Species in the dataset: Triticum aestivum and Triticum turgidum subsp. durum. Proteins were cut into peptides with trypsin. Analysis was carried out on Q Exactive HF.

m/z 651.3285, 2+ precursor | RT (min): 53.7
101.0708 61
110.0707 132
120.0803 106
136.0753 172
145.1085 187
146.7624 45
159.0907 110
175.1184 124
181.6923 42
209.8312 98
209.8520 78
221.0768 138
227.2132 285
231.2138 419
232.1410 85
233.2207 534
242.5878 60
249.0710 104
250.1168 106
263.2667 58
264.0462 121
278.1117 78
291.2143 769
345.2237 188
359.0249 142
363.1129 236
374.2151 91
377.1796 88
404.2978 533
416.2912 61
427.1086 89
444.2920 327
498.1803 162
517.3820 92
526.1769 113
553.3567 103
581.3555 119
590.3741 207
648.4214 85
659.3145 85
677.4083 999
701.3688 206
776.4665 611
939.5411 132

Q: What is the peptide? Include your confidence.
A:
1. VC[Methylthio]NYVSWIK[iTRAQ4plex] (confidence 99%)

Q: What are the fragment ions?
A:
136.0753 imm Y
145.1085 intact tag
159.0907 imm W
221.0768 a2+
249.0710 b2+
250.1168 int NY-CO
264.0462 int C[Methylthio]N
278.1117 int NY
291.2143 y1+
363.1129 b3+
377.1796 int NYV
404.2978 y2+
427.1086 int C[Methylthio]NY
498.1803 a4+
526.1769 b4+
590.3741 y3+
677.4083 y4+
776.4665 y5+
939.5411 y6+

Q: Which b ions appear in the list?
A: b2, b3 and b4.

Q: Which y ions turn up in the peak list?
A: y1, y2, y3, y4, y5 and y6.